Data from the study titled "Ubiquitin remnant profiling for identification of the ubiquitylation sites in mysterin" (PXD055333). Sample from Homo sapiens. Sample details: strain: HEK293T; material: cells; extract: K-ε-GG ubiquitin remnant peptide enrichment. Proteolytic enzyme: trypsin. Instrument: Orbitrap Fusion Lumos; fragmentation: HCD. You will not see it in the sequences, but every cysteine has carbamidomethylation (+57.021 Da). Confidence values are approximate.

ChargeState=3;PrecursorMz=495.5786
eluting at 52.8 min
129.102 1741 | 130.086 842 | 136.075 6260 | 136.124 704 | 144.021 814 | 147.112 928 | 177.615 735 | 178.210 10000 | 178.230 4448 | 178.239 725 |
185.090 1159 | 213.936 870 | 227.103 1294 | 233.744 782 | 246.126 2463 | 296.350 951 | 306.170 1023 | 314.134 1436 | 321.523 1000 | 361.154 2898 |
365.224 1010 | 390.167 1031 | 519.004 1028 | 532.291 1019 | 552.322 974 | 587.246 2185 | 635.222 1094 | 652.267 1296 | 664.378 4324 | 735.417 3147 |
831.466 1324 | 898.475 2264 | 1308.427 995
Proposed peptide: CLSPEYAGK[GG]AFK
Confidence: 99%
PTMs: a diglycine remnant of ubiquitin on K9
Formula: C66H101N17O20S
Mass error: +0.7 ppm
Matched intensity: 53%
Residues whose order the peaks leave open: C1-S3, P4-E5, G8-K9, A10-F11
Explained peaks:
136.075 Y immonium
664.378 y5
735.417 y6
361.154 b3
246.126 a2
898.475 y7
587.246 b5
129.102 y1-H2O
314.134 SPE internal
227.103 PE internal
185.090 SP internal
390.167 PEY internal
365.224 y3
147.112 y1
130.086 y1-NH3